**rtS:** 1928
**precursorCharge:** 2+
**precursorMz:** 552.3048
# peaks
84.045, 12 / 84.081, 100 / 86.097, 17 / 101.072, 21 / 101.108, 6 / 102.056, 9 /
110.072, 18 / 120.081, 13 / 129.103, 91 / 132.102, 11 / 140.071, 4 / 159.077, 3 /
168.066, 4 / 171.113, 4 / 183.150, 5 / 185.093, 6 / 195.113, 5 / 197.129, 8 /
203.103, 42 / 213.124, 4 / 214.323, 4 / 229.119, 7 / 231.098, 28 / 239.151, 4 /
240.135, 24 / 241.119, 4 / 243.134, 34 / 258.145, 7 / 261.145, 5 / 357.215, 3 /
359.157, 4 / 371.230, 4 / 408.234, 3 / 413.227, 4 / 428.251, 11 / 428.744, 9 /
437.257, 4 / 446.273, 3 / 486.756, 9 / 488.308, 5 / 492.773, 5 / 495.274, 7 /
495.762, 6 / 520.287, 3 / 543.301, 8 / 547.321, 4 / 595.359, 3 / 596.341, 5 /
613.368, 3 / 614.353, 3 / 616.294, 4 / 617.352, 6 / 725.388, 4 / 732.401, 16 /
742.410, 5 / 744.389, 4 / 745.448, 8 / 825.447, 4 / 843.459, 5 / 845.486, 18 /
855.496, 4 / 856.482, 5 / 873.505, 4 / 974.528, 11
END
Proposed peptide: TEQKEKVEL, probability 0.99
Molecular formula: C47H82N12O18
Mass error: +7.3 ppm
Intensity explained: 55%
Backbone bonds with an ion: 7 of 8
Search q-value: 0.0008
Observed mass: 1102.595 Da
Annotation: 84.045 imm E-H2O, 84.081 imm K-NH3, 86.097 imm L/I, 101.072 imm Q, 101.108 imm K, 102.056 imm E, 132.102 y1, 203.103 a2, 231.098 b2, 243.134 y2-H2O, 261.145 y2, 357.215 EKV internal, 359.157 b3, 413.227 b7-H2O 2+, 428.251 y7-H2O 2+, 428.744 y7-NH3 2+, 437.257 y7 2+, 486.756 b8 2+, 488.308 y4, 492.773 y8-H2O 2+, 543.301 precursor-H2O 2+, 616.294 b5, 617.352 y5, 744.389 b6, 745.448 y6, 825.447 b7-H2O, 843.459 b7, 855.496 y7-H2O, 856.482 y7-NH3, 873.505 y7

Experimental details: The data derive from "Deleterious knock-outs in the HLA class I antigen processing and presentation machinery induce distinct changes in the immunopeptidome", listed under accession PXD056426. organism=Homo sapiens. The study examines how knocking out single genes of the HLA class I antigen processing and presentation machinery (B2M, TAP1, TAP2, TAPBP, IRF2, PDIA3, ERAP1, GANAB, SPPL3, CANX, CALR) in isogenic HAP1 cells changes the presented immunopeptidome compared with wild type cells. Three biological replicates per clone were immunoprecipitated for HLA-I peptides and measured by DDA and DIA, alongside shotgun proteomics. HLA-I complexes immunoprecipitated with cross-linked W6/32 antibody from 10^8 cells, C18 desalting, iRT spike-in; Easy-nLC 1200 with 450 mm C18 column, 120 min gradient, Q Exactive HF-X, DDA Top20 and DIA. Conditions of this sample: strain: HAP1; material: cultured cells; extract: HLA class I immunopeptides (W6/32 immunoprecipitation). The peptides went into the measurement without being digested by a protease. Fragmented by HCD.